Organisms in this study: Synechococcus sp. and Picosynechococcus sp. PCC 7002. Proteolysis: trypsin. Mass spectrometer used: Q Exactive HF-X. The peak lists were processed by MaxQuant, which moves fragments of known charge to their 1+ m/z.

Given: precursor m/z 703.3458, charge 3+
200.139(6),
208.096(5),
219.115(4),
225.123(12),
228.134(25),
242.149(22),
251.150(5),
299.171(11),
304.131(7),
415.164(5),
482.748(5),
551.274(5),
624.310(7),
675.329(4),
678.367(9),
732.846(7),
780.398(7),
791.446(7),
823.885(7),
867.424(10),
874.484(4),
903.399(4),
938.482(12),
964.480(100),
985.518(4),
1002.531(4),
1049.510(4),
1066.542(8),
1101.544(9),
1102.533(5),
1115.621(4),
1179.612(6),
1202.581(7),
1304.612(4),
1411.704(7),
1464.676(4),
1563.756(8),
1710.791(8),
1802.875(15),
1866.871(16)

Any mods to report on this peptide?
Yes, oxidation on M5.

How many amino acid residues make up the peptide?
19 amino acid residues.

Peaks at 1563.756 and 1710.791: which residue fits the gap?
Peak-to-peak difference 147.035; matches methionine (M) with oxidation, residue mass 147.035.

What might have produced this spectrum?
IQGVM[Oxidation]VDFTHPSGVYANTR (prob. 0.99)

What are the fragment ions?
624.310	y5
780.398	y7
867.424	y8
964.480	y9
482.748	y9²⁺
1101.544	y10
551.274	y10²⁺
1202.581	y11
675.329	y12²⁺
1464.676	y13
732.846	y13²⁺
1563.756	y14
1710.791	y15
1866.871	y17
242.149	b2
299.171	b3
1802.875	y17-CH4SO
225.123	b2-NH3
304.131	internal GVM[Oxidation]